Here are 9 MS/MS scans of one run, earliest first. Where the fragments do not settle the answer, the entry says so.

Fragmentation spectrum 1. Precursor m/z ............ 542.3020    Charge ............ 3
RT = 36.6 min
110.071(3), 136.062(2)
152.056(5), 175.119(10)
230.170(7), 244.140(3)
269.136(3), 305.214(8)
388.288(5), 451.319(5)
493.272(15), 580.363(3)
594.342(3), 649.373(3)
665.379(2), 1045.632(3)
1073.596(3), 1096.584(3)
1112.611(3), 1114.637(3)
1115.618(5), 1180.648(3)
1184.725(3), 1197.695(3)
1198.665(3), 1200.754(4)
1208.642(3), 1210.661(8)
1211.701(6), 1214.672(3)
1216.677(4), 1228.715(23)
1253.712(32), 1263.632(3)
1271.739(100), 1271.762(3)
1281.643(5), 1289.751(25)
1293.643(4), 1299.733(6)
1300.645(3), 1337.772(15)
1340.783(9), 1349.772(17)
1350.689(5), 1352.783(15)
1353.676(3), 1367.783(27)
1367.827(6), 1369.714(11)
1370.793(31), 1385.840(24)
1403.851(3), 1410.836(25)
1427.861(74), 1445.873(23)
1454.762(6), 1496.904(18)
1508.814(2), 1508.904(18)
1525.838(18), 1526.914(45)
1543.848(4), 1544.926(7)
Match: [TMTpro]-TTSAS[Phospho]SVK[TMTpro]R
Certainty: possible
Also possible: [TMTpro]-TTSASS[Phospho]VK[TMTpro]R (unlikely)
Same sequence; the site is what is uncertain.
Organism: Mus musculus
Peak labels (first sequence):
- y1, 175.119
- whole tag, 305.214
- b3, 594.342
- b4, 665.379
- b8-H3PO4, 1352.783

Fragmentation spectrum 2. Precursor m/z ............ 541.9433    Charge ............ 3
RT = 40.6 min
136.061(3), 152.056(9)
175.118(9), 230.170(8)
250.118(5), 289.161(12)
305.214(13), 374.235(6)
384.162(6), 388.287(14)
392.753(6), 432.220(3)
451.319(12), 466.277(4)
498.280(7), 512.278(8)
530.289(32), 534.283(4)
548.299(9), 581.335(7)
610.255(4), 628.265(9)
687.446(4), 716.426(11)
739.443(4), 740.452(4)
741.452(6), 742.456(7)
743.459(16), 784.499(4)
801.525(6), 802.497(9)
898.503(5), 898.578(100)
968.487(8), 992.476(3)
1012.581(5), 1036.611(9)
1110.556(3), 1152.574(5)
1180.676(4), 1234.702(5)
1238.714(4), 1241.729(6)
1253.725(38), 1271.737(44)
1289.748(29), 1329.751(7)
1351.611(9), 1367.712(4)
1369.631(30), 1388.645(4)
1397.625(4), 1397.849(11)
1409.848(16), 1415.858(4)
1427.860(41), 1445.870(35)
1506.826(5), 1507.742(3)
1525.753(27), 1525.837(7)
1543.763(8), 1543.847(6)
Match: [TMTpro]-S[Phospho]SS[Phospho]PPPRK[TMTpro]
Certainty: possible
Also possible: [TMTpro]-S[Phospho]S[Phospho]SPPPRK[TMTpro] (unlikely); [TMTpro]-SS[Phospho]S[Phospho]PPPRK[TMTpro] (unlikely)
Same sequence; the site is what is uncertain.
Organism: Mus musculus
Peak labels (first sequence):
- whole tag, 305.214
- y4-NH3(2+), 392.753
- y1, 451.319
- b3-H3PO4, 628.265
- y3-NH3, 687.446
- y4-NH3, 784.499
- y4, 801.525
- y5, 898.578

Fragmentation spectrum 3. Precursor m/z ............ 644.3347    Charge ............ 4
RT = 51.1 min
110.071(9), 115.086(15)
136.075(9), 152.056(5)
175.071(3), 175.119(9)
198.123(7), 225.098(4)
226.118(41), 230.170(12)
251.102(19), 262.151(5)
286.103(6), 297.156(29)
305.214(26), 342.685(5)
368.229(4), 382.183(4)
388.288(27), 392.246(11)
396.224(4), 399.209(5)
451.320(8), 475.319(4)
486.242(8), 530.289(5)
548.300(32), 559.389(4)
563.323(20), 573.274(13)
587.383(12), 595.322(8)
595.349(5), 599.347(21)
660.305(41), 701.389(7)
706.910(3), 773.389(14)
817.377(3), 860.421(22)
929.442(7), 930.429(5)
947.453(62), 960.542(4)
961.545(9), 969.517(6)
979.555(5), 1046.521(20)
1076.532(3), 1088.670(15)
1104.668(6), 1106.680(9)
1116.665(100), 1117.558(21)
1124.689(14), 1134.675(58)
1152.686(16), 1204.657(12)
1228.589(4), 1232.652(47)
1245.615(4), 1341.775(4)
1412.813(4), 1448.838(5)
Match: [TMTpro]-SSS[Phospho]PGK[TMTpro]PQAVSSLSSSHSR
Certainty: likely
Also possible: [TMTpro]-SS[Phospho]SPGK[TMTpro]PQAVSSLSSSHSR (unlikely)
Same sequence; the site is what is uncertain.
Organism: Mus musculus
Peak labels (first sequence):
- Imm-H, 110.071
- int SS, 175.071
- y1, 175.119
- int PQ-CO, 198.123
- int SH, 225.098
- int PQ, 226.118
- y2, 262.151
- int PQA, 297.156
- whole tag, 305.214
- y3-NH3, 382.183
- b1, 392.246
- int PQAV, 396.224
- y3, 399.209
- y4, 486.242
- b3-H3PO4, 548.300
- y5, 573.274
- int PGK[TMTpro], 587.383
- y6, 660.305
- y7, 773.389
- y8, 860.421
- y9-H2O, 929.442
- y9-NH3, 930.429
- y9, 947.453
- y10, 1046.521
- y11, 1117.558
- b6-H3PO4, 1134.675
- a6, 1204.657
- y12-NH3, 1228.589
- b6, 1232.652
- y12, 1245.615

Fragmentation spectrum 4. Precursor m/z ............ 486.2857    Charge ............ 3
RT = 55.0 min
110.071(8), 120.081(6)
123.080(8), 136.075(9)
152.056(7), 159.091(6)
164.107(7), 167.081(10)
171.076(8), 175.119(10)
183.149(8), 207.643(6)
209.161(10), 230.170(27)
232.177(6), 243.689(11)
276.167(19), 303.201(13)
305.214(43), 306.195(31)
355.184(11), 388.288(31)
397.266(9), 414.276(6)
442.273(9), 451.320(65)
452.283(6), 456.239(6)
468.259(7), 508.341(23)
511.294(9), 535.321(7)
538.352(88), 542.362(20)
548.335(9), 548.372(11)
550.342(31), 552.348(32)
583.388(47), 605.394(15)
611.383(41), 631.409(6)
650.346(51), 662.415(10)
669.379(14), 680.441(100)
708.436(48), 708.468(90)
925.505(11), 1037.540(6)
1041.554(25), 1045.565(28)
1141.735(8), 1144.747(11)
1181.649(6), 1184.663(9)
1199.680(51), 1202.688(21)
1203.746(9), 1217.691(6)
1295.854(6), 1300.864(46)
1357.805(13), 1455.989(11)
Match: [TMTpro]-LNQQM[Oxidation]AK[TMTpro]
Certainty: possible
Peak labels:
- whole tag, 305.214
- y1, 451.320
- y3-CH4SO, 605.394
- y3, 669.379
- y5, 925.505

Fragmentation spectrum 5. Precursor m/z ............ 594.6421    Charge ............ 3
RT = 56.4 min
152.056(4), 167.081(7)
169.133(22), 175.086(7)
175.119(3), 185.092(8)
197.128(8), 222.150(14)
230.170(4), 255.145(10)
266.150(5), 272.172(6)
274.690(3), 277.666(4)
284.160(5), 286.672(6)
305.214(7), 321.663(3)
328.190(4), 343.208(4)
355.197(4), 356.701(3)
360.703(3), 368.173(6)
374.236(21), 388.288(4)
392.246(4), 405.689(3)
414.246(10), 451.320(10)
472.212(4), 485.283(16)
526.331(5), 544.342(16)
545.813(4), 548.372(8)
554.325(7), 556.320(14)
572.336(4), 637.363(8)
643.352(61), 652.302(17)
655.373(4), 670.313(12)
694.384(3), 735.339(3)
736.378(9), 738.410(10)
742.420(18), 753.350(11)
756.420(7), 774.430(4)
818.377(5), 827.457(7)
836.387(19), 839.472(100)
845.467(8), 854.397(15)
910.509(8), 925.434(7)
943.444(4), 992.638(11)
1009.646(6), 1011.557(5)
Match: [TMTpro]-S[Phospho]PTTTAPVSAAAAPR
Certainty: confident
Error: -0.0 ppm | Matched intensity: 61% | Organism: Mus musculus | Order not shown by the fragments: P2-T3
Peak labels:
- int PV-CO, 169.133
- y1, 175.119
- int PV, 197.128
- y2-NH3, 255.145
- int PVS-H2O, 266.150
- y2, 272.172
- int PVS, 284.160
- whole tag, 305.214
- y3, 343.208
- int APVS, 355.197
- y4, 414.246
- b1, 472.212
- y5, 485.283
- y6, 556.320
- b3-H3PO4, 572.336
- y7, 643.352
- b3-H2O, 652.302
- b3, 670.313
- y8, 742.420
- b4-H2O, 753.350
- b5-H3PO4, 774.430
- y9, 839.472
- b6-H3PO4, 845.467
- b5-H2O, 854.397
- y10, 910.509
- b6-H2O, 925.434
- b6, 943.444
- y11, 1011.557

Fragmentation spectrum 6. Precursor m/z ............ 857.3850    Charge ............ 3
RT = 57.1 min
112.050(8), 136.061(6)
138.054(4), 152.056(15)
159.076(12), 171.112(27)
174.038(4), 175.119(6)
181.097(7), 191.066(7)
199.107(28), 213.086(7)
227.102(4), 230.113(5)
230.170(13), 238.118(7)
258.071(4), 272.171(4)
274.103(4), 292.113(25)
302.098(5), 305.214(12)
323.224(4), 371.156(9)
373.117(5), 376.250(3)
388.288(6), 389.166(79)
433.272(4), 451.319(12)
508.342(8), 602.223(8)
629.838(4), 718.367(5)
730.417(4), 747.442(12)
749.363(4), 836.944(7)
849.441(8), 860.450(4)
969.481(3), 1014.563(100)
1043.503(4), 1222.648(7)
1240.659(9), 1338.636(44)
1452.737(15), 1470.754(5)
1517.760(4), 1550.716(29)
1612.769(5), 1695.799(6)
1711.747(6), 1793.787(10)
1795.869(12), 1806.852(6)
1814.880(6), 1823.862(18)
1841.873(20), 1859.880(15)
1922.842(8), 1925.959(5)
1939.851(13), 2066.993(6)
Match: [TMTpro]-QSARPST[Phospho]PEPDC[Carbamidomethyl]TQLEPTGD
Certainty: likely
Also possible: [TMTpro]-QSARPS[Phospho]TPEPDC[Carbamidomethyl]TQLEPTGD (unlikely)
Same sequence; the site is what is uncertain.
Organism: Mus musculus
Peak labels (first sequence):
- int SA, 159.076
- int PT-CO, 171.112
- int PT-H2O, 181.097
- y2, 191.066
- int PT, 199.107
- int PD, 213.086
- int PE, 227.102
- int TQ, 230.113
- y3-H2O, 274.103
- y3, 292.113
- whole tag, 305.214
- y4-H2O, 371.156
- int PDC[Carbamidomethyl], 373.117
- y4, 389.166
- b1, 433.272
- int PDC[Carbamidomethyl]TQ, 602.223
- b4-NH3, 730.417
- b4, 747.442
- b7-H3PO4, 1014.563
- b9-H3PO4, 1240.659
- b9, 1338.636
- b11-H3PO4, 1452.737
- b11, 1550.716
- b12-H3PO4, 1612.769
- b13-H2O, 1793.787
- b14-H3PO4, 1841.873
- b14-NH3, 1922.842
- b14, 1939.851

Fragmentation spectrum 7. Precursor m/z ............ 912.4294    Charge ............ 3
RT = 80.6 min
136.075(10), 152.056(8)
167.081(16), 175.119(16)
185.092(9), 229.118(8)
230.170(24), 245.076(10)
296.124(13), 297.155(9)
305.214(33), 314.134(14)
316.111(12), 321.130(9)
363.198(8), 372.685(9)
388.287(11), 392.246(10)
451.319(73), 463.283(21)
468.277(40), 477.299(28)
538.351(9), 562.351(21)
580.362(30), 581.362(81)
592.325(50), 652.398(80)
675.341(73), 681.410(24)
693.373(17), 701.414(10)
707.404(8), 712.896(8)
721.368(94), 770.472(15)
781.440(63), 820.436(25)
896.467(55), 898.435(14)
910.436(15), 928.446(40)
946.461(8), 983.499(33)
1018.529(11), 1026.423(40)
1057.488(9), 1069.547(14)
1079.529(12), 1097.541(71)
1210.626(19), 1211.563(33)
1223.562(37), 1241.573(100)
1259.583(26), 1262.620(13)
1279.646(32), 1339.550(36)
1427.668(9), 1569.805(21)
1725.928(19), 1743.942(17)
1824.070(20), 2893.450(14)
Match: [TMTpro]-YLAEDSNISVPSEPSS[Phospho]PQSSTR
Certainty: probable
Also possible: [TMTpro]-YLAEDSNISVPSEPS[Phospho]SPQSSTR (unlikely)
Same sequence; the site is what is uncertain.
Error: +0.2 ppm | Matched intensity: 56% | Order not shown by the fragments: S9-V10, P11-E13, P14-S16, P17-S19, S20-T21
Peak labels (first sequence):
- Imm-Y, 136.075
- int PS-H2O, 167.081
- y1, 175.119
- int PS, 185.092
- int ED, 245.076
- int PSE-H2O, 296.124
- whole tag, 305.214
- int PSE, 314.134
- int AED, 316.111
- y3, 363.198
- y7-H3PO4(2+), 372.685
- b1, 468.277
- b2, 581.362
- b3, 652.398
- y6, 675.341
- b4, 781.440
- b5, 896.467
- y9-H3PO4, 928.446
- b6, 983.499
- y9, 1026.423
- y10-H3PO4, 1057.488
- a7, 1069.547
- b7-H2O, 1079.529
- b7, 1097.541
- b8, 1210.626
- y12-H3PO4, 1241.573
- b9-H2O, 1279.646
- y12, 1339.550
- y14-H3PO4, 1427.668

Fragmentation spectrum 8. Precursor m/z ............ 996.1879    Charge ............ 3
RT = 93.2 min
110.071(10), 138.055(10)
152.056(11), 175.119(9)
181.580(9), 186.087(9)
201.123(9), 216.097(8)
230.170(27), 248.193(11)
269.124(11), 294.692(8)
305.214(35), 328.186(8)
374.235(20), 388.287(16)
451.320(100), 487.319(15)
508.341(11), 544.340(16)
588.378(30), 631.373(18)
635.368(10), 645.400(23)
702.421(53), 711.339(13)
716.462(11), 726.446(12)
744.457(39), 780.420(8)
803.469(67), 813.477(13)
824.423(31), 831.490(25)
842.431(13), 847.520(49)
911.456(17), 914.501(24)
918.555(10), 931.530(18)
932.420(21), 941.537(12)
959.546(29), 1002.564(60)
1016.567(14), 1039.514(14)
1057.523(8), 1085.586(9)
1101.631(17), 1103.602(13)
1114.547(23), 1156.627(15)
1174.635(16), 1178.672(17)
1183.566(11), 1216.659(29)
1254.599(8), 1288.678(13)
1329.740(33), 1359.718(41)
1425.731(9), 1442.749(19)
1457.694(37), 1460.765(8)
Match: [TMTpro]-S[Phospho]LGSLSQGSANATVLDVAQTGGHK[TMTpro]
Certainty: confident
Error: +0.0 ppm | Matched intensity: 73% | Organism: Mus musculus | Order not shown by the fragments: S1-L5, S6-Q7, S9-A12, T13-V14
Peak labels:
- Imm-H, 110.071
- int QG, 186.087
- int SL, 201.123
- int SQ, 216.097
- y2(2+), 294.692
- whole tag, 305.214
- int VLD, 328.186
- y1, 451.320
- b2-H3PO4, 487.319
- b3-H3PO4, 544.340
- y2, 588.378
- b4-H3PO4, 631.373
- y3, 645.400
- y4, 702.421
- b4-H2O, 711.339
- b5-H3PO4, 744.457
- y5, 803.469
- b5-H2O, 824.423
- b6-H3PO4, 831.490
- b5, 842.431
- b6-H2O, 911.456
- y6-NH3, 914.501
- y6, 931.530
- b7-H3PO4, 959.546
- y7, 1002.564
- b8-H3PO4, 1016.567
- b7-H2O, 1039.514
- b7, 1057.523
- y8, 1101.631
- b9-H3PO4, 1103.602
- b8, 1114.547
- b10-H3PO4, 1174.635
- b9-H2O, 1183.566
- y9, 1216.659
- b10-H2O, 1254.599
- b11-H3PO4, 1288.678
- y10, 1329.740
- b12-H3PO4, 1359.718
- b12, 1457.694
- b13-H3PO4, 1460.765

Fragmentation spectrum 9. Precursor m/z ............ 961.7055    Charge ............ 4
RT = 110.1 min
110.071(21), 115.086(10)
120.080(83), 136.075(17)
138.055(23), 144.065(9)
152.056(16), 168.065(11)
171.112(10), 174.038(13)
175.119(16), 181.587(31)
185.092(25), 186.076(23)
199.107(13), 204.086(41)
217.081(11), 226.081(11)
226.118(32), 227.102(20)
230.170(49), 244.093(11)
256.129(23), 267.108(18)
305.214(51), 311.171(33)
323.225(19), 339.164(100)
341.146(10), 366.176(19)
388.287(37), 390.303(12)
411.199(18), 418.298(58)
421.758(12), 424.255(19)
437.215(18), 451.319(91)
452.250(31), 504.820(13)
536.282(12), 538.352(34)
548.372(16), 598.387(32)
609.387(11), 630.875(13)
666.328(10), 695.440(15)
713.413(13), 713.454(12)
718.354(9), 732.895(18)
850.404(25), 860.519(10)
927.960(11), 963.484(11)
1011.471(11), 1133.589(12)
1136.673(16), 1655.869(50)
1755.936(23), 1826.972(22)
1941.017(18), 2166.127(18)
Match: [Acetyl]-SHVAVENALGLDQQFAGLDLNSSDNQS[Phospho]GGSTASK[TMTpro]
Certainty: unlikely
Also possible: [Acetyl]-SHVAVENALGLDQQFAGLDLNSSDNQSGGS[Phospho]TASK[TMTpro] (unlikely); [Acetyl]-SHVAVENALGLDQQFAGLDLNSSDNQSGGST[Phospho]ASK[TMTpro] (unlikely); [Acetyl]-SHVAVENALGLDQQFAGLDLNS[Phospho]SDNQSGGSTASK[TMTpro] (unlikely)
Same sequence; the site is what is uncertain.
Peak labels (first sequence):
- Imm-H, 110.071
- Imm-F, 120.080
- b2, 267.108
- whole tag, 305.214
- b3, 366.176
- b4, 437.215
- y1, 451.319
- b5, 536.282
- y2, 538.352
- y3, 609.387
- b8, 850.404
- b9, 963.484
- b11, 1133.589

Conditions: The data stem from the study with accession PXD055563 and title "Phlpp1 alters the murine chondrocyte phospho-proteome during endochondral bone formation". The sample analysed here came from Mus musculus. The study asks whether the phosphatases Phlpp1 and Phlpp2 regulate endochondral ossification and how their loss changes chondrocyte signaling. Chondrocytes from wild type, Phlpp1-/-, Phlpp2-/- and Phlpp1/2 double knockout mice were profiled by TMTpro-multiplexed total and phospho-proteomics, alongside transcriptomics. The sample: material: chondrocytes; extract: phosphopeptide enriched (Fe-NTA); fraction: 02. The digest was prepared with trypsin. MS/MS acquired on Orbitrap Fusion Lumos.